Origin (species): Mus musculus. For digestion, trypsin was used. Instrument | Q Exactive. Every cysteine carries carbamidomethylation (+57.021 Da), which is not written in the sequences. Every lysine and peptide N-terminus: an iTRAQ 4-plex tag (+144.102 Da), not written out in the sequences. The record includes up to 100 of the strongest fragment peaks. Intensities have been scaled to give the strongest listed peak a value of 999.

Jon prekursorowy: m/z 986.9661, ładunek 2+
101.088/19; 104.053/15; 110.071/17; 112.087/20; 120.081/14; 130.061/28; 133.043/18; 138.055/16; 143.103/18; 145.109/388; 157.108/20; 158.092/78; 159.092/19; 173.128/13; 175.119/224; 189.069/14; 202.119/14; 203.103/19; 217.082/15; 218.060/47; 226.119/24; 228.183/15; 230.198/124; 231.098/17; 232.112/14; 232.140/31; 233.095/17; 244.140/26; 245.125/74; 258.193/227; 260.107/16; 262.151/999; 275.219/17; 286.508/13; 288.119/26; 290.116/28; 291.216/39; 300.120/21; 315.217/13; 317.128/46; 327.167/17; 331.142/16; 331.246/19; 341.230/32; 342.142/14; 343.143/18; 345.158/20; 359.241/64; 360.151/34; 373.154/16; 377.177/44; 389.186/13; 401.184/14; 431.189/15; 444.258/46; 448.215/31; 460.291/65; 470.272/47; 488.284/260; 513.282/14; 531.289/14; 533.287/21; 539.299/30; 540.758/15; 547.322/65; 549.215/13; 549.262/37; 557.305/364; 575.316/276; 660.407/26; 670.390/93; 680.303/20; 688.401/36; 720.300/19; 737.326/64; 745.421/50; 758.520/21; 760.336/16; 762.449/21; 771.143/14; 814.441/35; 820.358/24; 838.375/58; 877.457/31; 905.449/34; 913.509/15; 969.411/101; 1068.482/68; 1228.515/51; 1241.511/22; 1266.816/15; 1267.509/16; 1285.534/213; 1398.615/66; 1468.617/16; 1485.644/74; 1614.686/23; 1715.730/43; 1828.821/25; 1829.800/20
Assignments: {"y(2)+": 262.151, "cleaved tag": 145.109, "b(4)-H2O+": 557.305, "b(4)+": 575.316, "b(3)+": 488.284, "b(1)+": 258.193, "y(1)+": 175.119, "y(12)+": 1285.534, "a(1)+": 230.198, "y(9)+": 969.411, "b(5)-H2O+": 670.390, "y(1)-NH3+": 158.092, "y(2)-NH3+": 245.125, "y(14)+": 1485.644, "y(10)+": 1068.482, "y(13)+": 1398.615, "a(4)+": 547.322, "a(3)+": 460.291, "b(2)+": 359.241, "y(7)+": 737.326, "y(8)+": 838.375, "y(11)+": 1228.515, "b(6)+": 745.421, "internal GC": 218.060, "b(3)-H2O+": 470.272, "internal GCV": 317.128, "y(3)+": 377.177, "y(16)+": 1715.730, "y(5)+": 549.262, "b(5)+": 688.401, "y(3)-NH3+": 360.151, "b(7)+": 905.449, "b(2)-H2O+": 341.230, "y(4)+": 448.215, "a(7)+": 877.457, "internal MTG": 290.116, "y(2)-H2O+": 244.140, "a(5)+": 660.407, "internal TAD": 288.119, "y(8)-H2O+": 820.358, "y(15)+": 1614.686, "y(6)+": 680.303, "y(1)-H2O+": 157.108, "imm R-NH3": 112.087, "y(7)-NH3+": 720.300, "internal TE-CO": 203.103, "a(2)+": 331.246, "imm C(cam)": 133.043, "internal TE": 231.098, "internal MT": 233.095, "internal CV": 260.107, "internal IGC": 331.142, "y(14)-NH3+": 1468.617, "imm M": 104.053, "y(4)-NH3+": 431.189, "internal ES": 217.082, "internal GM": 189.069, "internal CV-CO": 232.112, "internal VMTG": 389.186}
First choice: ITESIGCVMTGMTADSR
Estimated confidence: 99%
Competing matches: nothing close
Calculated monoisotopic mass: 1971.9186 Da; Bonds covered: 16 of 16; Source protein: Proteasome subunit alpha type-6 (Psma6, Q9QUM9)